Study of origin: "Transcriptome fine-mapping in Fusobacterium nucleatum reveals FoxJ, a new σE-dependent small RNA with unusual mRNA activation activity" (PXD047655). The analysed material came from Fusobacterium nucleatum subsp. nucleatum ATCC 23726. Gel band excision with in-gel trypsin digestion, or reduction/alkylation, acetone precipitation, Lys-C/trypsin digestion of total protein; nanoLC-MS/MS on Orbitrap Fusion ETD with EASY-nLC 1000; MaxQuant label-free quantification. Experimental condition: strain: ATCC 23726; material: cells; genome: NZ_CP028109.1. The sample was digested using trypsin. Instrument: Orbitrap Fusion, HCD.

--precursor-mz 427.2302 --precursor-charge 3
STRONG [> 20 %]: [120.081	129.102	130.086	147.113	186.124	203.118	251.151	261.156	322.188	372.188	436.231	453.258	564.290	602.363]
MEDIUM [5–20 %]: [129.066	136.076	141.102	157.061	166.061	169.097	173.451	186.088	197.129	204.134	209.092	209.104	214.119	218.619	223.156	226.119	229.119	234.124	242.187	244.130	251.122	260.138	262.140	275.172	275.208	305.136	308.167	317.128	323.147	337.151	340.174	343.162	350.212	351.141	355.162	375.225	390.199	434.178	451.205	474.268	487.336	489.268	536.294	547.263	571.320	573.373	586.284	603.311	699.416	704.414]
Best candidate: IHANQINVENK
ID confidence: 0.99
Chemical formula: C54H90N18O18
Precursor error: +0.6 ppm
Cleavages seen: 9 of 10
Protein match: Peptidase S8/S53 domain-containing protein (HMPREF0397_0100, D5RA65)
Location: 506-516
Protein's organism: Fusobacterium nucleatum
Observed mass: 1278.669 Da
Fragment annotation: 129.102 [y_1-H2O], 130.086 [y_1-NH3], 147.113 [y_1], 218.619 [b_4++], 223.156 [a_2], 244.130 [y_2-NH3], 251.151 [b_2], 261.156 [y_2], 322.188 [b_3], 323.147 [internal HAN], 343.162 [internal NVE], 372.188 [y_3-H2O], 390.199 [y_3], 436.231 [b_4], 451.205 [internal HANQ], 489.268 [y_4], 536.294 [a_5], 547.263 [b_5-NH3], 564.290 [b_5], 586.284 [y_5-NH3], 603.311 [y_5]